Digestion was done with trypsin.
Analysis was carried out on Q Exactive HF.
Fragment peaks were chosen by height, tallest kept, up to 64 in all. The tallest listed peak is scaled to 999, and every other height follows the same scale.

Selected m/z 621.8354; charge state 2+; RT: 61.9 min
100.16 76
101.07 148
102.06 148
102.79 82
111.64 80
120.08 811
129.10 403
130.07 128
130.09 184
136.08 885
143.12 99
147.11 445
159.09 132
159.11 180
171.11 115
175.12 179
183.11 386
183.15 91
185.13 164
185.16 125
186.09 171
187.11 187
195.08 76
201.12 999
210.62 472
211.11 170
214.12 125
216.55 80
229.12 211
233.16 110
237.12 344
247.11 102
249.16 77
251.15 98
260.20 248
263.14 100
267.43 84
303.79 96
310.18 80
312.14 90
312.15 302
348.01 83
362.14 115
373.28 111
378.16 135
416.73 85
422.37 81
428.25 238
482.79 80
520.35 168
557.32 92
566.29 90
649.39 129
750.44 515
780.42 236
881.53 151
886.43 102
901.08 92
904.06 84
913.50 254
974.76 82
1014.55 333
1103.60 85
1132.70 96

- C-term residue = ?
  K (lysine).

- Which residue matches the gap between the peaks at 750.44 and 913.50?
  That is a gap of 163.06, so it matches tyrosine (Y) (residue mass 163.06).

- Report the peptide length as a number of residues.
  Residue count: 10.

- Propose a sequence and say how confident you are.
  EVTYTEFILK
Probability: 0.99
Close rivals: none close

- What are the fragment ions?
    102.06 a1
  120.08 imm(F)
  129.10 y1-H2O
  130.09 y1-NH3
  136.08 imm(Y)
  147.11 y1
  201.12 a2
  211.11 b2-H2O
  229.12 b2
  260.20 y2
  312.15 b3-H2O
  373.28 y3
  378.16 internal TEF
  520.35 y4
  649.39 y5
  750.44 y6
  913.50 y7
  1014.55 y8

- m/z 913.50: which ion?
  m/z 913.50 corresponds to y7, i.e. the last 7 residues (YTEFILK), charge 1+.